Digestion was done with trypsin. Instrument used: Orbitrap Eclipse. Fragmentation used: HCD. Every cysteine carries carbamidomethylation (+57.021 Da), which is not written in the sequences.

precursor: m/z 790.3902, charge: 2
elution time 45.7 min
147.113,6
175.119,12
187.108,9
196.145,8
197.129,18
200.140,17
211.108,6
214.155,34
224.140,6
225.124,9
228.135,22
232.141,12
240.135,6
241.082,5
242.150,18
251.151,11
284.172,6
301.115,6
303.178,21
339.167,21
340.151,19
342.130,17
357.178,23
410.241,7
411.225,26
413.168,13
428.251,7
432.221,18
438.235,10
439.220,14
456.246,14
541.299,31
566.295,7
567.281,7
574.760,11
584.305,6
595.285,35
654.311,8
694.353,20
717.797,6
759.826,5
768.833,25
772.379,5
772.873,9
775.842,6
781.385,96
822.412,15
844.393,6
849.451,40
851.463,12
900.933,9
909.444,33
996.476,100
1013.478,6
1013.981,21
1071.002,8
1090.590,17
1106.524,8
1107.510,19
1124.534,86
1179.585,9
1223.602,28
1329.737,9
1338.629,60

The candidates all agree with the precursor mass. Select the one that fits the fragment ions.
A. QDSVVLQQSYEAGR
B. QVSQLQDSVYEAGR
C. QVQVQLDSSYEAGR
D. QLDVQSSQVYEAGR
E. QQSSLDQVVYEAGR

Answer: D
b and y ion matches: 5 for A, 8 for B, 6 for C, 16 for D and 6 for E.

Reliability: 0.99
Peak annotations: y1 (175.12) | y2 (232.14) | y3 (303.18) | y4 (432.22) | y5 (595.29) | y6 (694.35) | y7 (822.41) | y8 (909.44) | y9 (996.48) | y10 (1124.53) | y11 (1223.60) | y12 (1338.63) | b2 (242.15) | b3 (357.18) | b4 (456.25) | b5 (584.31) | y10-18 (1106.52) | y10-17 (1107.51) | b2-18 (224.14) | b2-17 (225.12) | b3-18 (339.17) | b3-17 (340.15) | b4-18 (438.24) | b4-17 (439.22) | b5-18 (566.30) | b5-17 (567.28) | b6-17 (654.31) | a2 (214.16) | a4 (428.25) | precursor-18^2 (781.39) | internal VQ-28 (200.14) | internal VQ (228.14)